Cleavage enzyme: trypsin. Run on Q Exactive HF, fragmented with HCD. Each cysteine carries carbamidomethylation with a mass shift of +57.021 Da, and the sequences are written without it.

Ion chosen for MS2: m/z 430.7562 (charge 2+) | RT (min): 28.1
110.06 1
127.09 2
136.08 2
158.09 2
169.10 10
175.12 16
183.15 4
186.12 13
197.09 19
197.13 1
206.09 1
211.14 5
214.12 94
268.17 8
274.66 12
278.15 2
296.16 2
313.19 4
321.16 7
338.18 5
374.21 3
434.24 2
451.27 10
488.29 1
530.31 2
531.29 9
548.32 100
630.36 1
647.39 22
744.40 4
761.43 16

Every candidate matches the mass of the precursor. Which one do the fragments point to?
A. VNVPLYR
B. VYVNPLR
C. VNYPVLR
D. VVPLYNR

(A)
Matching the b and y ions to the spectrum gives 9 for A, 2 for B, 4 for C and 2 for D.

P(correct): 99%
Annotated peaks:
Imm-Y 136.08
y1-NH3+ 158.09
y1+ 175.12
int PL-CO 183.15
a2+ 186.12
b2-NH3+ 197.09
int VP 197.13
int PL 211.14
b2+ 214.12
y4++ 274.66
b3-NH3+ 296.16
b3+ 313.19
y2-NH3+ 321.16
y2+ 338.18
int PLY 374.21
y3-NH3+ 434.24
y3+ 451.27
y4-H2O+ 530.31
y4-NH3+ 531.29
y4+ 548.32
y5-NH3+ 630.36
y5+ 647.39
y6-NH3+ 744.40
y6+ 761.43